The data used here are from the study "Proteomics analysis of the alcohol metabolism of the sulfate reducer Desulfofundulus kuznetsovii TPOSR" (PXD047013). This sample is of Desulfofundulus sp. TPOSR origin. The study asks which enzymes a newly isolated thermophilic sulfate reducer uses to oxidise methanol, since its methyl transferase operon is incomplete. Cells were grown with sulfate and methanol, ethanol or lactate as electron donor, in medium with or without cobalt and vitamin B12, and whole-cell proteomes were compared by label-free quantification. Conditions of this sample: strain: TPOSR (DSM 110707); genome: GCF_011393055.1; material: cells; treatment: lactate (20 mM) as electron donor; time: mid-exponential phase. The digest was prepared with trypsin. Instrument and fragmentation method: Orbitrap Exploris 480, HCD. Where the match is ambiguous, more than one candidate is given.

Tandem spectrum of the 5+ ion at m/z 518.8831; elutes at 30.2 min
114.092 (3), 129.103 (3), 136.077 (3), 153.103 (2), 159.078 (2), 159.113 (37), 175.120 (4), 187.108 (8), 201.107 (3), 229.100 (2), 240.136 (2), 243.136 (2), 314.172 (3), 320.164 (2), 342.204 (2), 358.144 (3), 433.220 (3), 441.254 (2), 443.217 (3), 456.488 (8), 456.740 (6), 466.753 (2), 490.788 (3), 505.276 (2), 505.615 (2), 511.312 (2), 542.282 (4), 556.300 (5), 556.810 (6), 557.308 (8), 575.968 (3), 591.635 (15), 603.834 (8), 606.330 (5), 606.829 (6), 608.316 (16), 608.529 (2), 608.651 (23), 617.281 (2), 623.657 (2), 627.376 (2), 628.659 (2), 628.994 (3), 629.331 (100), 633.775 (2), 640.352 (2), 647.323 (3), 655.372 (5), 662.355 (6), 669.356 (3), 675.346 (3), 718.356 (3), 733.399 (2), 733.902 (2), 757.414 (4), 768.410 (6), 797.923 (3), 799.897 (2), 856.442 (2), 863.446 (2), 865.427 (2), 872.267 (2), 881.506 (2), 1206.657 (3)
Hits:
#1 IAELEVLPMEKMPEVIQEHKAR | 0.99
PTMs: none | Calculated mass: 2589.3659 Da | Precursor error: +5.1 ppm | Intensity explained: 26% | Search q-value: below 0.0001 | Protein match: Redox-sensing transcriptional repressor Rex (rex, A0A1M6L7M0) | Location: 126-147 | Stretches of unproven order: I1-E3, L4-E5, P13-E14, H19-A21
Peak annotations:
114.092 3 none
129.103 3 none
136.077 3 none
153.103 2 none
159.078 2 none
159.113 37 none
175.120 4 y(1)
187.108 8 none
201.107 3 none
229.100 2 none
240.136 2 none
243.136 2 none
314.172 3 b(3)
320.164 2 none
342.204 2 none
358.144 3 none
433.220 3 none
441.254 2 y(7)++
443.217 3 none
456.488 8 none
456.740 6 none
466.753 2 none
490.788 3 y(8)++
505.276 2 none
505.615 2 none
511.312 2 y(4)
542.282 4 none
556.300 5 b(5)
556.810 6 none
557.308 8 none
575.968 3 y(14)+++
591.635 15 none
603.834 8 y(10)++
606.330 5 none
606.829 6 none
608.316 16 y(15)+++
608.529 2 none
608.651 23 y(15)+++ isotope
617.281 2 none
623.657 2 none
627.376 2 a(6)
628.659 2 none
628.994 3 none
629.331 100 none
633.775 2 none
640.352 2 y(5)
647.323 3 none
655.372 5 b(6)
662.355 6 none
669.356 3 y(11)++
675.346 3 none
718.356 3 none
733.399 2 y(12)++
733.902 2 y(12)++ isotope
757.414 4 none
768.410 6 y(6)
797.923 3 y(13)++
799.897 2 none
856.442 2 none
863.446 2 y(14)++
865.427 2 none
872.267 2 none
881.506 2 y(7)
1206.657 3 y(10)